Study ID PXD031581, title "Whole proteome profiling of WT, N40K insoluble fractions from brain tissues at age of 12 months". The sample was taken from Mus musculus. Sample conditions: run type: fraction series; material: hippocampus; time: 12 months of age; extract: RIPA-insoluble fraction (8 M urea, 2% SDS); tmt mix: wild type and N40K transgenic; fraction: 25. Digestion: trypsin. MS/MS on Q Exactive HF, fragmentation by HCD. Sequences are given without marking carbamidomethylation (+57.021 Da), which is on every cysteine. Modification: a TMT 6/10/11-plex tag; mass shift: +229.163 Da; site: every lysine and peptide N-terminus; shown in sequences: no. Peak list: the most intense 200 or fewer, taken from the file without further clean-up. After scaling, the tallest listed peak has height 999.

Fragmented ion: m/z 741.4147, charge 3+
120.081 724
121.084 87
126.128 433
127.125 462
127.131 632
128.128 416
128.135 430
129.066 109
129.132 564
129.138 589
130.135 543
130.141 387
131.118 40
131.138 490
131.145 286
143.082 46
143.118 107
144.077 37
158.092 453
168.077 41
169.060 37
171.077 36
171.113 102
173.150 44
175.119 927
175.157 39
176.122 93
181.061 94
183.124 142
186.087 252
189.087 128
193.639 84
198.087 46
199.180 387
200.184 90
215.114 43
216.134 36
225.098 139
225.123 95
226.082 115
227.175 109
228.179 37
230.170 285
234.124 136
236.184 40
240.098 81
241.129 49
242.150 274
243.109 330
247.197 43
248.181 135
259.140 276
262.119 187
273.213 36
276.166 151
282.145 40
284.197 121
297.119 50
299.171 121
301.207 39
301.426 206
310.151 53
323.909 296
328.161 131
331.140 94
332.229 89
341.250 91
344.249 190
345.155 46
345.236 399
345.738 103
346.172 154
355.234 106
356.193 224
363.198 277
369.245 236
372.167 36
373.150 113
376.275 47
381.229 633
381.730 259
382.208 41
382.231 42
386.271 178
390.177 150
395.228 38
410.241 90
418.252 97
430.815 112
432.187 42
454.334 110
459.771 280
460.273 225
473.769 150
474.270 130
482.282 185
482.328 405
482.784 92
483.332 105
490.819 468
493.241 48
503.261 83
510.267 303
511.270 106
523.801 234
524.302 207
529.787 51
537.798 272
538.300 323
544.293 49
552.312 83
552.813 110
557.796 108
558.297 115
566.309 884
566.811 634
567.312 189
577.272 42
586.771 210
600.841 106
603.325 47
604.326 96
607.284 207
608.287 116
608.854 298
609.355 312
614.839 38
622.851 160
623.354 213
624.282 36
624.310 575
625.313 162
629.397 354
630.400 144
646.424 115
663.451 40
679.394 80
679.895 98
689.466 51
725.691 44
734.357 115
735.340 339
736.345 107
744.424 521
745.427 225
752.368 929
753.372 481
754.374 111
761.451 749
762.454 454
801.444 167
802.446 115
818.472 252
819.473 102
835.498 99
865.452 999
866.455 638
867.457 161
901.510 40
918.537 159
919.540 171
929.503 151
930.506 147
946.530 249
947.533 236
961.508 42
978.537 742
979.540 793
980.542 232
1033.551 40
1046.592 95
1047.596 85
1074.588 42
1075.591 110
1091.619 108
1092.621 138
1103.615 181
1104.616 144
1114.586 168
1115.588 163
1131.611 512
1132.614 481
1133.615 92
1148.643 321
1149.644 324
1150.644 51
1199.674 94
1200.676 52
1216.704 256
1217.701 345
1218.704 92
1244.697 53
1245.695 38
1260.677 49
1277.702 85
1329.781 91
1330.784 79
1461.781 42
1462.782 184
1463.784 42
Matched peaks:
mz,ion
120.081,imm F
121.084,imm F M+1
126.128,tag reporter
127.125,tag reporter
127.131,tag reporter
128.128,tag reporter
128.135,tag reporter
129.132,tag reporter
129.138,tag reporter
130.135,tag reporter
130.141,tag reporter
131.138,tag reporter
131.145,tag reporter
143.118,internal-GI-CO
158.092,y1-NH3
171.077,internal-ST-H2O
171.113,internal-GI
175.119,y1
176.122,y1 M+1
186.087,internal-GQ
189.087,internal-ST
193.639,b1 2+
199.180,internal-II-CO
200.184,internal-II-CO M+1
215.114,internal-QN-CO
227.175,internal-II
228.179,internal-II M+1
230.170,cleaved tag
234.124,internal-NF-CO
242.150,internal-IQ
243.109,internal-QN
259.140,y2-NH3
262.119,internal-NF
276.166,y2
284.197,internal-GII
299.171,internal-QGI
346.172,y3-NH3
355.234,internal-IIQ
356.193,internal-IQN
363.198,y3
381.229,b4 2+
381.730,b4 2+ M+1
382.231,b4 2+ M+2
386.271,b1
390.177,internal-QNF
473.769,b6 2+
474.270,b6 2+ M+1
482.328,b2-NH3
483.332,b2-NH3 M+1
493.241,y4-NH3
503.261,internal-IQNF
510.267,y4
511.270,y4 M+1
537.798,b7 2+
538.300,b7 2+ M+1
557.796,b8-NH3 2+
558.297,b8-NH3 2+ M+1
566.309,b8 2+
566.811,b8 2+ M+1
567.312,b8 2+ M+2
607.284,y5-NH3
608.287,y5-NH3 M+1
622.851,b9 2+
623.354,b9 2+ M+1
624.310,y5
625.313,y5 M+1
629.397,b3-NH3
630.400,b3-NH3 M+1
646.424,b3
679.394,b10 2+
679.895,b10 2+ M+1
734.357,y6-H2O
735.340,y6-NH3
736.345,y6-NH3 M+1
744.424,b4-NH3
745.427,b4-NH3 M+1
752.368,y6
753.372,y6 M+1
754.374,y6 M+2
761.451,b4
762.454,b4 M+1
801.444,b5-NH3
802.446,b5-NH3 M+1
818.472,b5
819.473,b5 M+1
865.452,y7
866.455,y7 M+1
867.457,y7 M+2
918.537,a6
919.540,a6 M+1
929.503,b6-NH3
930.506,b6-NH3 M+1
946.530,b6
947.533,b6 M+1
961.508,y8-NH3
978.537,y8
979.540,y8 M+1
980.542,y8 M+2
1046.592,a7
1047.596,a7 M+1
1074.588,b7
1091.619,y9
1092.621,y9 M+1
1103.615,a8
1104.616,a8 M+1
1114.586,b8-NH3
1115.588,b8-NH3 M+1
1131.611,b8
1132.614,b8 M+1
1133.615,b8 M+2
1148.643,y10
1149.644,y10 M+1
1150.644,y10 M+2
1216.704,a9
1217.701,a9 M+1
1218.704,a9 M+2
1244.697,b9
1245.695,b9 M+1
1461.781,y13
Leading candidate: RLFN(deam)GQQGIIIQNFSTR [99%]
Molecular formula: C96[13C]4H161N28[15N]O28 | Calculated mass: 2221.2170 Da | Error: +2.4 ppm | Backbone bonds with an ion: 15 of 16 | Measured neutral mass: 2221.222 Da | Order not fixed by the main ion series: L2-F3